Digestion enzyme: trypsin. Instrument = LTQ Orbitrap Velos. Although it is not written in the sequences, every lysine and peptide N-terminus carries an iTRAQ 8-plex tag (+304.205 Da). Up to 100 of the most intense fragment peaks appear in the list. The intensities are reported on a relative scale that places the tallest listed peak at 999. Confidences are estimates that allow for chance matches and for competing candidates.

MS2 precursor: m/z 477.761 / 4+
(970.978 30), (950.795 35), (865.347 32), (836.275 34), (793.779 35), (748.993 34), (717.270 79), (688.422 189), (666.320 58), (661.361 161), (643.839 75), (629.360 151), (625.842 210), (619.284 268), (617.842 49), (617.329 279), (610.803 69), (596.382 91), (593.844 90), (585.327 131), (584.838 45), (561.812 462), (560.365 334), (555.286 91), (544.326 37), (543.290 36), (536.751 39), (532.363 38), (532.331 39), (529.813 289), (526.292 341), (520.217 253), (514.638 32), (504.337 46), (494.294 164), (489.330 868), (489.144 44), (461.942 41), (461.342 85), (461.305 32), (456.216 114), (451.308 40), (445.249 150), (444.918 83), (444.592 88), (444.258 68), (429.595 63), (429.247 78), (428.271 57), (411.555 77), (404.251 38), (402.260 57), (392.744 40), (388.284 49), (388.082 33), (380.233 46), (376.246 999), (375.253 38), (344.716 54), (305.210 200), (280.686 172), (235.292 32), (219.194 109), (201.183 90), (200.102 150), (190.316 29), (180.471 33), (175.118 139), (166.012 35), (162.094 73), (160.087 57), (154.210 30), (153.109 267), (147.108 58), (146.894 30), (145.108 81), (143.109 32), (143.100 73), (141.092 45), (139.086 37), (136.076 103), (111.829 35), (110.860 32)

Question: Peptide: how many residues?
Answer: The peptide is 11 residues long.

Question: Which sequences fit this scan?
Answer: ALAQAKVES[Phospho]M[Oxidation]R
Confidence: 99%

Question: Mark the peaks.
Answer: 376.246 is b1 | 489.330 is b2 | 561.812 is y7-H3PO4²⁺ | 526.292 is y6-H3PO4²⁺ | 560.365 is b3 | 619.284 is y5-H3PO4 | 520.217 is y4-H3PO4 | 625.842 is y8-H3PO4²⁺ | 305.210 is tag ion | 688.422 is b4 | 661.361 is y9-H3PO4²⁺ | 200.102 is int. AQ | 175.118 is y1 | 596.382 is b6²⁺ | 461.342 is a2 | 610.803 is y7²⁺ | 666.320 is y8-NH3²⁺ | 504.337 is int. AK | 489.144 is y3 | 532.363 is a3

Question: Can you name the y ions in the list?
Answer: y1, y3 and y7.